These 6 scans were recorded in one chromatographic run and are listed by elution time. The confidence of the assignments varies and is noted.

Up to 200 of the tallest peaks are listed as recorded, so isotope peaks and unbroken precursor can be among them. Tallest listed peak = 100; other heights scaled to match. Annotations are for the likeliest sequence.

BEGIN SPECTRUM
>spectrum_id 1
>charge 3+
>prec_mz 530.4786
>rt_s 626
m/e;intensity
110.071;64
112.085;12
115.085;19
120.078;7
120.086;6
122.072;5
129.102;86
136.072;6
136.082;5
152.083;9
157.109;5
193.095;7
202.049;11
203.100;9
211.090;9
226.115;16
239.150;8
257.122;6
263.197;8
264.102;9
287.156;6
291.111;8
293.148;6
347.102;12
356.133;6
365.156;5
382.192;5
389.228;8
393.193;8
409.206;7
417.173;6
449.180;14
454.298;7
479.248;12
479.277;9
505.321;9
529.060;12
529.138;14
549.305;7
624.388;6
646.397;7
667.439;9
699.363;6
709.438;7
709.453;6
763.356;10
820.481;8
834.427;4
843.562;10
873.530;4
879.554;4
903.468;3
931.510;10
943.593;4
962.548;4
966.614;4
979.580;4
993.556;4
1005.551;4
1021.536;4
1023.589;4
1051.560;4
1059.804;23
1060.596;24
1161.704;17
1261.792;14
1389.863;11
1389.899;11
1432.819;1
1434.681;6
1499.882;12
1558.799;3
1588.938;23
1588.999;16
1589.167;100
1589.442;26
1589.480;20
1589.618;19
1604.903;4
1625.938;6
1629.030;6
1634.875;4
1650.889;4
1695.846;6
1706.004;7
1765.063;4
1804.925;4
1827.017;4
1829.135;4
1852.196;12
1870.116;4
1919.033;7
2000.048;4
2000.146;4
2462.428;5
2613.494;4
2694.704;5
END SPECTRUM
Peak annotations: no ion series assigned
Leading candidate: no reliable match

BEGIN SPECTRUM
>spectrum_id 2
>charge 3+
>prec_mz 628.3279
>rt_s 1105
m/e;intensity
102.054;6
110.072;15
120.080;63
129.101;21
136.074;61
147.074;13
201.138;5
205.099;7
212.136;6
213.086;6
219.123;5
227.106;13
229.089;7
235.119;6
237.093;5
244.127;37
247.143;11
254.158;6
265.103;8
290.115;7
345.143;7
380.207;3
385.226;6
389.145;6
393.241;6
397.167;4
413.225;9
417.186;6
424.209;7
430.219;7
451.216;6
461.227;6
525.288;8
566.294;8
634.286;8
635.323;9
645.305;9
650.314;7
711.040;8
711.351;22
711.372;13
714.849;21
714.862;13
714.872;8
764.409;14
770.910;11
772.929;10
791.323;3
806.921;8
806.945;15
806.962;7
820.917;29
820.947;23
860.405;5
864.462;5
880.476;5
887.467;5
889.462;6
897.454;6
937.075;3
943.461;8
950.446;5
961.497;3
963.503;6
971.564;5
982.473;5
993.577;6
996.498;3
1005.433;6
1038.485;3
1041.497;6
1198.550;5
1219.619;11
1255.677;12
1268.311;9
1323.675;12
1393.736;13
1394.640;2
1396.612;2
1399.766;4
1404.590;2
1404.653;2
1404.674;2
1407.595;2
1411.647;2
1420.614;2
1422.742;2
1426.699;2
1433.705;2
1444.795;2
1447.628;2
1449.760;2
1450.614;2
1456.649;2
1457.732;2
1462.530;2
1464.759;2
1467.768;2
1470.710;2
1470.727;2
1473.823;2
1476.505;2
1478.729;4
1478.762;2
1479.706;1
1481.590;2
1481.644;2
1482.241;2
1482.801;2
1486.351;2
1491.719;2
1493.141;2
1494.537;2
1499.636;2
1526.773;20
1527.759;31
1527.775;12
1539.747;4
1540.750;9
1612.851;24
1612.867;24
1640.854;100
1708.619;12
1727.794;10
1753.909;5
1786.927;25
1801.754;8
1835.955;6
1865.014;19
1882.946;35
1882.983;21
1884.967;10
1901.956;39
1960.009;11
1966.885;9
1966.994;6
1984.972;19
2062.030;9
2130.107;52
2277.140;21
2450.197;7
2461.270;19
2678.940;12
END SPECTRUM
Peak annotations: no ion series assigned
Leading candidate: no confident match

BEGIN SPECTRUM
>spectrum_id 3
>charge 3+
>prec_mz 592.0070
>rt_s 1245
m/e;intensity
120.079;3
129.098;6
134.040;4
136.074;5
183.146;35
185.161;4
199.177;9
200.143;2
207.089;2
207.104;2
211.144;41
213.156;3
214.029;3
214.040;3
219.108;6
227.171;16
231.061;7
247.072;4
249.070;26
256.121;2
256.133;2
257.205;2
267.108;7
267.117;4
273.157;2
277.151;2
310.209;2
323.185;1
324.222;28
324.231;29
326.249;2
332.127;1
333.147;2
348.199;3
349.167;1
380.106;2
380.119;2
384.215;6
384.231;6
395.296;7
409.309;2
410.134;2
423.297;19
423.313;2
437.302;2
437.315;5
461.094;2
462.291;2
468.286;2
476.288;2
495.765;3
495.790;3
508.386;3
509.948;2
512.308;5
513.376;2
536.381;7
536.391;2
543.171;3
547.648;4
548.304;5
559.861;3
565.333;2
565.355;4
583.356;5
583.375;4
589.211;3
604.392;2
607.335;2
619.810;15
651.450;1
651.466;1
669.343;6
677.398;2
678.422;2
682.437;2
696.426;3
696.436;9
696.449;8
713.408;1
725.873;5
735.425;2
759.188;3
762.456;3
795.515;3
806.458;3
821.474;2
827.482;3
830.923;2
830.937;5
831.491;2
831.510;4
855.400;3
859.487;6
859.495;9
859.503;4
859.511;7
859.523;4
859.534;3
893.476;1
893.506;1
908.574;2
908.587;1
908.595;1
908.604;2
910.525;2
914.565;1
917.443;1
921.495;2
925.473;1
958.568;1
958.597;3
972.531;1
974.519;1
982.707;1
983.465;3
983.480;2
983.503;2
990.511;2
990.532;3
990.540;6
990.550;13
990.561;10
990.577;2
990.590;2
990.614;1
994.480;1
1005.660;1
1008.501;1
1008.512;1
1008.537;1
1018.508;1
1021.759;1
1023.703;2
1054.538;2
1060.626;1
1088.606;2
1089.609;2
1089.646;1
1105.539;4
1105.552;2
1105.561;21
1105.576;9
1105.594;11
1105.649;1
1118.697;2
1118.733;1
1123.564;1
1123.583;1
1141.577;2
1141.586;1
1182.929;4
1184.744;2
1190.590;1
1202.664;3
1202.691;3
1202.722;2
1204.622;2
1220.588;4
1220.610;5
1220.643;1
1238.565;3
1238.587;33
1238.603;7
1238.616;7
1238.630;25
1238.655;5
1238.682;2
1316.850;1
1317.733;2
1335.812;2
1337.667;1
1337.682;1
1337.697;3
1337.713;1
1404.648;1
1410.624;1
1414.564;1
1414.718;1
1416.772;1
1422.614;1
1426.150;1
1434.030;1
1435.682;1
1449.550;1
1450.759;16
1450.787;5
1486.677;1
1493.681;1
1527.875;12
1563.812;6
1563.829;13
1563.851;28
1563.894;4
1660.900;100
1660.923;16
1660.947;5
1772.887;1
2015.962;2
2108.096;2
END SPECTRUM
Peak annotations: 134.040 -> y1 | 249.070 -> y2 | 380.106 -> y3 | 543.171 -> y4 | 855.400 -> y7 | 983.465 -> y8 | 1054.538 -> y9 | 1141.577 -> y10 | 1238.603 -> y11 | 619.810 -> y11++ | 1337.697 -> y12 | 669.343 -> y12++ | 1450.759 -> y13 | 725.873 -> y13++ | 1563.851 -> y14 | 1660.900 -> y15 | 830.937 -> y15++ | 211.144 -> b2 | 324.231 -> b3 | 437.315 -> b4 | 536.381 -> b5 | 1118.697 -> b11 | 559.861 -> b11++ | 231.061 -> y2-H2O | 1123.564 -> y10-H2O | 1220.588 -> y11-H2O | 183.146 -> a2 | 508.386 -> a5 | 185.161 -> internal LV-CO | 199.177 -> internal IL-CO | 200.143 -> internal AK | 213.156 -> internal LV | 227.171 -> internal IL | 247.072 -> internal MD | 256.133 -> internal PSA | 277.151 -> internal IY | 310.209 -> internal LVP | 326.249 -> internal ILV | 410.134 -> internal YMD | 423.297 -> internal PILV | 476.288 -> internal KAIY | 583.356 -> internal PSAKKA | 136.074 -> immonium Y
Leading candidate: LPILVPSAKKAIYMDD
Assignment confidence: 99%
Precursor error: +13.8 ppm; Bonds covered: 14 of 15; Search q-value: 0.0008; Order not shown by the fragments: K10-A11

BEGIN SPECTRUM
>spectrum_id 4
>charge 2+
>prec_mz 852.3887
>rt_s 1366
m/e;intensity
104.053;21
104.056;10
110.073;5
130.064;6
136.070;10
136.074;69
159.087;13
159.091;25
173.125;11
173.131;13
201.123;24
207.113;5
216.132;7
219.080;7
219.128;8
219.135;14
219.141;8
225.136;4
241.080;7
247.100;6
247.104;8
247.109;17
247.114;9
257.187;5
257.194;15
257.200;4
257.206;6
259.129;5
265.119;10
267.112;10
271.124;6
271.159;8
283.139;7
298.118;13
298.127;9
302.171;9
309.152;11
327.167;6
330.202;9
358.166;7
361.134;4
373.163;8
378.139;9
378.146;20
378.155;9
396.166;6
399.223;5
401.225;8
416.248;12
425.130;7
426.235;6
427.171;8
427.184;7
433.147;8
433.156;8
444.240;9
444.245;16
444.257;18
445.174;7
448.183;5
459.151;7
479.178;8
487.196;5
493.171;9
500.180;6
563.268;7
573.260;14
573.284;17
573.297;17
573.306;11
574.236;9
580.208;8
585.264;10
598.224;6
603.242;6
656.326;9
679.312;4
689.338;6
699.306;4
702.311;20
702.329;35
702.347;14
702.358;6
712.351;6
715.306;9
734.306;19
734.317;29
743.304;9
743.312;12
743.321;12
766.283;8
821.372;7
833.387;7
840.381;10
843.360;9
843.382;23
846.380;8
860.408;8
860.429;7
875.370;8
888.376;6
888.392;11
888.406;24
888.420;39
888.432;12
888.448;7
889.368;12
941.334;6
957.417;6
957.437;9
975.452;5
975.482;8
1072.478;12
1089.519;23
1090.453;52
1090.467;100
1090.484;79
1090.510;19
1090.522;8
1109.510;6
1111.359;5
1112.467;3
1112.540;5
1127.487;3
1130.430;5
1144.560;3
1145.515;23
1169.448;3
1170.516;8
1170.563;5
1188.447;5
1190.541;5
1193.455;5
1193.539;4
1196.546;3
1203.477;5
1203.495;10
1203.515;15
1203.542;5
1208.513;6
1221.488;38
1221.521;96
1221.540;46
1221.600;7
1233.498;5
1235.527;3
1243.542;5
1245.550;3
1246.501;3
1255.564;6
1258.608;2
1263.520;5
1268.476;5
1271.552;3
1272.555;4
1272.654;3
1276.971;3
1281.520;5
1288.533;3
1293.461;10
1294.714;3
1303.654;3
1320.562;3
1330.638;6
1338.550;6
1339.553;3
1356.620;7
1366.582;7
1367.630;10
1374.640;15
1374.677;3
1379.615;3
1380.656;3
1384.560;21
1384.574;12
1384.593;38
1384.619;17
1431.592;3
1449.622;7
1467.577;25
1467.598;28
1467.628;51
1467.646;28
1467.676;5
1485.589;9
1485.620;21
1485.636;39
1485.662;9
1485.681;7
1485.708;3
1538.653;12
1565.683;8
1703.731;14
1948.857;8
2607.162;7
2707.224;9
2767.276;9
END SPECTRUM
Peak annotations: 219.135 -> y2 | 216.132 -> b2 | 444.245 -> b4 | 573.284 -> b5 | 702.329 -> b6 | 888.406 -> b7 | 975.452 -> b8 | 1090.467 -> b9 | 1221.521 -> b10 | 1384.574 -> b11 | 1485.620 -> b12 | 743.312 -> b12++ | 201.123 -> y2-H2O | 302.171 -> y3-H2O | 327.167 -> b3-H2O | 426.235 -> b4-H2O | 957.437 -> b8-H2O | 1203.495 -> b10-H2O | 1467.598 -> b12-H2O | 734.306 -> b12-H2O++ | 416.248 -> a4 | 860.408 -> a7 | 1703.731 -> p | 358.166 -> internal EVE | 445.174 -> internal EEW | 487.196 -> internal EVEE | 104.053 -> immonium M | 136.074 -> immonium Y | 159.091 -> immonium W
Leading candidate: KSEVEEWSDMYTVT
Assignment confidence: 99%
Precursor error: +13.6 ppm; Bonds covered: 10 of 13; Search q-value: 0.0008; Order not shown by the fragments: K1-S2, E3-V4, V13-T14

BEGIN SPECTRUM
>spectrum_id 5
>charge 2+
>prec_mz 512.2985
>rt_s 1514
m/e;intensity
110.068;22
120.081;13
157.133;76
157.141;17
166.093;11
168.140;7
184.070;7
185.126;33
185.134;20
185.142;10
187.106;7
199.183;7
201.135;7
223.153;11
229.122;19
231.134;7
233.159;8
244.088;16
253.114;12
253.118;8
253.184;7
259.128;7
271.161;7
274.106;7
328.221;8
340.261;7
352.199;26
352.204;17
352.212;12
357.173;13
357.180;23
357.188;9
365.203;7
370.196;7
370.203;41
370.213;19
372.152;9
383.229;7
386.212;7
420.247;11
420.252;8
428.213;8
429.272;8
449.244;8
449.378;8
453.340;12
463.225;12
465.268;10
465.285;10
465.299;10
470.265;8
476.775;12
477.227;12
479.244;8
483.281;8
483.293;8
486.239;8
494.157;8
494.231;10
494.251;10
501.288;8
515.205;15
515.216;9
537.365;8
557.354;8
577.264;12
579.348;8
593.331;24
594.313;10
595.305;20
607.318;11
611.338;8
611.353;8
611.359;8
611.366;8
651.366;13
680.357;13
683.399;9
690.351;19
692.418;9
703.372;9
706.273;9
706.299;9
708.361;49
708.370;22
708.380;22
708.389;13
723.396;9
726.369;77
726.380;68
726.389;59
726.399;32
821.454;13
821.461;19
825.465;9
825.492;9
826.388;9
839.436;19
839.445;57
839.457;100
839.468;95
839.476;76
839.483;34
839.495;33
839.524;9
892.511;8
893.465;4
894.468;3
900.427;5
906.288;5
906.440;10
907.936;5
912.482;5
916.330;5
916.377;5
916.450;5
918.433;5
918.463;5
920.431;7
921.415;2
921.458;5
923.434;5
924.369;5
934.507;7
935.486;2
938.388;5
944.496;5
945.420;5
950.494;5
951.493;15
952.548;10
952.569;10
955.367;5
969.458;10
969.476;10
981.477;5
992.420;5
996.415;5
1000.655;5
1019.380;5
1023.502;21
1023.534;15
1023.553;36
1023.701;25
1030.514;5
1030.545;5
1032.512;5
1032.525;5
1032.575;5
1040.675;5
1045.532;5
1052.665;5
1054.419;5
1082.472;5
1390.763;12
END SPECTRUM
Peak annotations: no ion series assigned
Leading candidate: no confident match

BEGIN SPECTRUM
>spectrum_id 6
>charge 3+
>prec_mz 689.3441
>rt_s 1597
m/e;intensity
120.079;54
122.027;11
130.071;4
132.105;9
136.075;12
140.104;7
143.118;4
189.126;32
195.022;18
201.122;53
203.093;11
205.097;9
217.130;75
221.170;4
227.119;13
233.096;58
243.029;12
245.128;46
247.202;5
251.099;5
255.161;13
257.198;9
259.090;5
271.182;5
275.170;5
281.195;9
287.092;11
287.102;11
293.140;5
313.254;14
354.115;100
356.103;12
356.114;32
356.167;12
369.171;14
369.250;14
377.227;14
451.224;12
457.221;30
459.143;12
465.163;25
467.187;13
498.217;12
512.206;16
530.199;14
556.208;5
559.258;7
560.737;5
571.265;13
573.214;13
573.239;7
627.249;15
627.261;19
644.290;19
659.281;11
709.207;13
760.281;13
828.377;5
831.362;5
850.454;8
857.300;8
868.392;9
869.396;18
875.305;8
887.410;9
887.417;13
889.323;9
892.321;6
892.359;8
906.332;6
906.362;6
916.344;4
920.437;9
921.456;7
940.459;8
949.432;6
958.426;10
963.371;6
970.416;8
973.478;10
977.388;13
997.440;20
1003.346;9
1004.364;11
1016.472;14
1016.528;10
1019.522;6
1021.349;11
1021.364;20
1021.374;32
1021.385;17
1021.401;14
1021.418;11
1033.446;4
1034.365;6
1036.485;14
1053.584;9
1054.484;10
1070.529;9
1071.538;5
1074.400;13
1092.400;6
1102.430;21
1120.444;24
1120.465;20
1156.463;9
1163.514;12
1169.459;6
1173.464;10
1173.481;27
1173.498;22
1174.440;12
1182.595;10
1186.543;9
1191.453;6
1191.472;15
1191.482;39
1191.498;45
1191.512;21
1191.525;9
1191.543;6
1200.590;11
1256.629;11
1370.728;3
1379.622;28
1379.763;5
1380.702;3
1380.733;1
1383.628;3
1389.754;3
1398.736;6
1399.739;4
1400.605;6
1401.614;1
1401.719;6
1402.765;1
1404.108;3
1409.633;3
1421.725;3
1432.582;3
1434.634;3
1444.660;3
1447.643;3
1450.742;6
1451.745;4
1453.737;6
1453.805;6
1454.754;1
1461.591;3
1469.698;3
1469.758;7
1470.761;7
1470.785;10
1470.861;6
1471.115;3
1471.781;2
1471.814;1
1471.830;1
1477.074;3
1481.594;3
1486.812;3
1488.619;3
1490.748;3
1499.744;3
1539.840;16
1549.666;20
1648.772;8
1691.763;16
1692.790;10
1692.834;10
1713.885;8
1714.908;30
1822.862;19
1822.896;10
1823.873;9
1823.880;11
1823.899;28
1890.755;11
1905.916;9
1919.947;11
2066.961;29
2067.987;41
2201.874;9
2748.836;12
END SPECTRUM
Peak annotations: no ion series assigned
Leading candidate: no peptide assigned

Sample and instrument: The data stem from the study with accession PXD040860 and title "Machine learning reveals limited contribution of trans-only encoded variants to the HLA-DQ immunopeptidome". Organism(s): Homo sapiens. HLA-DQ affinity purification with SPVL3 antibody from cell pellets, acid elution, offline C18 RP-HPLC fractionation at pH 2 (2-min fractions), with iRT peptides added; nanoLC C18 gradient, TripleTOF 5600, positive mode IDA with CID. The analysis was done without digesting the sample with a protease. The instrument in this experiment was TripleTOF 5600.